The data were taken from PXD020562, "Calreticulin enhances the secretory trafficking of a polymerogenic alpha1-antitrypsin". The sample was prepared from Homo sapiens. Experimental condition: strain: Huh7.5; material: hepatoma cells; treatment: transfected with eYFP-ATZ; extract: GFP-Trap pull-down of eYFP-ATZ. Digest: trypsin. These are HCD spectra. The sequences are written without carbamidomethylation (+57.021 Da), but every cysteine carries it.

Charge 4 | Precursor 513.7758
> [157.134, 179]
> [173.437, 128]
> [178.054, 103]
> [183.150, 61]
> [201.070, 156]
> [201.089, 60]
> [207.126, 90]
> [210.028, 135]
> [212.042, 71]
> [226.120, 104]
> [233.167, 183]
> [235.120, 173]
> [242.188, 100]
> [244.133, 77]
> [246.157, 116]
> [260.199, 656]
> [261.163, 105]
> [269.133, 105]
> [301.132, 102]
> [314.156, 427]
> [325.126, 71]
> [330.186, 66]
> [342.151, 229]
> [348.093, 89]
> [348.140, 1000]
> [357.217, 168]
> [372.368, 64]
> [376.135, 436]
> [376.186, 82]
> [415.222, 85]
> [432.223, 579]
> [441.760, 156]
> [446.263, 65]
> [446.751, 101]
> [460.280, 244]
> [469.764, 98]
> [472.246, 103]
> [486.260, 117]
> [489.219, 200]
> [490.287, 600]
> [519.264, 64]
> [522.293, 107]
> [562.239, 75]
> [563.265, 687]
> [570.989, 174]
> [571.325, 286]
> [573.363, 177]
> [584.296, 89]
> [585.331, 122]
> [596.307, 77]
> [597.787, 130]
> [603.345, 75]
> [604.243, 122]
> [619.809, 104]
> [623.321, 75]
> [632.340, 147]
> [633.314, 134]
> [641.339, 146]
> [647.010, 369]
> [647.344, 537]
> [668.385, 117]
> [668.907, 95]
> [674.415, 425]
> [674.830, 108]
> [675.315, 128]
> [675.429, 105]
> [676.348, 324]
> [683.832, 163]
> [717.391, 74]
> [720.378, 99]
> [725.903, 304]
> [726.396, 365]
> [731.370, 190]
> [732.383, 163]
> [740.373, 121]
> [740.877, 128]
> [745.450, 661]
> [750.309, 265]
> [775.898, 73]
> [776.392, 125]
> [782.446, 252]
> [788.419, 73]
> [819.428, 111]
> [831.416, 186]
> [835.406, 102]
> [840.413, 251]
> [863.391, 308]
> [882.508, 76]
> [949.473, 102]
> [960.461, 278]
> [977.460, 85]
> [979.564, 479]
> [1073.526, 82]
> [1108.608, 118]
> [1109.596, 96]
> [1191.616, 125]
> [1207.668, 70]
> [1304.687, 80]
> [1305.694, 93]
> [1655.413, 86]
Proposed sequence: none found
Precursor neutral mass: 2051.074 Da